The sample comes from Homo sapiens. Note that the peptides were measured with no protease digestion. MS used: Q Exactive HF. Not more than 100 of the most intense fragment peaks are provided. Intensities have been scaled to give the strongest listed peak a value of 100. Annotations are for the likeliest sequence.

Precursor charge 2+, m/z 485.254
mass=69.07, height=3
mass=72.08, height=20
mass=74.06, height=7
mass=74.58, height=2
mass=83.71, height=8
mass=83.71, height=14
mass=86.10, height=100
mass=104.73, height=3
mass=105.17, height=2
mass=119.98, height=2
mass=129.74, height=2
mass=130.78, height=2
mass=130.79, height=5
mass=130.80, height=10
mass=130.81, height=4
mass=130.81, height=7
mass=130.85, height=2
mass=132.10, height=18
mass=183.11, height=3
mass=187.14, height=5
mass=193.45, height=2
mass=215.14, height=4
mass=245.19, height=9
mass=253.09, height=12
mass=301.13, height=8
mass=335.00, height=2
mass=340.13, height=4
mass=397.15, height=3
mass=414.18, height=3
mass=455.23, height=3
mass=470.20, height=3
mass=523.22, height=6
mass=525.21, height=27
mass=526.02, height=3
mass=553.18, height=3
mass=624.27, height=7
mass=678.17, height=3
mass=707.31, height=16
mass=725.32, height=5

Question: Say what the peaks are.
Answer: {"132.10": "y1", "245.19": "y2", "253.09": "b2", "340.13": "b3", "397.15": "b4", "525.21": "b5", "624.27": "b6", "725.32": "b7", "707.31": "b7-H2O", "187.14": "TI-CO internal", "215.14": "TI internal", "72.08": "imm V", "74.06": "imm T", "86.10": "imm L/I"}

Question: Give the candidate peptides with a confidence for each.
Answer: DHSGQVTIL
Certainty: 0.99

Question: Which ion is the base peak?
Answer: Peak m/z 86.10 -> imm L/I: the immonium ion of leucine or isoleucine.

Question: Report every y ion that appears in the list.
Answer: y1 and y2.